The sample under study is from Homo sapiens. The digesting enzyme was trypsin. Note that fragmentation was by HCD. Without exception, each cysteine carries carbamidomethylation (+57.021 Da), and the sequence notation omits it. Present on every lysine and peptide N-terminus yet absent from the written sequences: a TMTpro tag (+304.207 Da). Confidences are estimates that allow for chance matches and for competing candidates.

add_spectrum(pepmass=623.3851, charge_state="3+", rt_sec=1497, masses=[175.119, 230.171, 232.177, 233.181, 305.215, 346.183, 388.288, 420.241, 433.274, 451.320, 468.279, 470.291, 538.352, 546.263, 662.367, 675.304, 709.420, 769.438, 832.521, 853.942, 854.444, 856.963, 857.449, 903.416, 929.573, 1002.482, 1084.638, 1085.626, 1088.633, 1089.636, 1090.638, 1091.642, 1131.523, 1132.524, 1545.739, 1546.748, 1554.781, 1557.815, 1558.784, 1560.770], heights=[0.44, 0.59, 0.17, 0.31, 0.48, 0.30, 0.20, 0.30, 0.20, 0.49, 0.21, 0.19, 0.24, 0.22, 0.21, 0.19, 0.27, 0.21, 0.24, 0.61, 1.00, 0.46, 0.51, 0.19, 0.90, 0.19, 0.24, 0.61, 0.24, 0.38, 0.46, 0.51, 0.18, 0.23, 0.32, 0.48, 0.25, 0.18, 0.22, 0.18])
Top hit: DSKPPGNLK
Estimated probability: 99%
Error: -0.8 ppm | Matched intensity: 21% | Source protein: DNA-dependent protein kinase catalytic subunit (PRKDC, P78527) | Protein's organism: Homo sapiens | Neutral mass: 1867.133 Da | Residues the ladder does not order: S2-K3, P5-L8
Assigned peaks: {"y1": 451.320, "y5": 832.521, "y6": 929.573, "b1": 420.241, "b3++": 470.291, "b8++": 709.420, "whole tag": 305.215}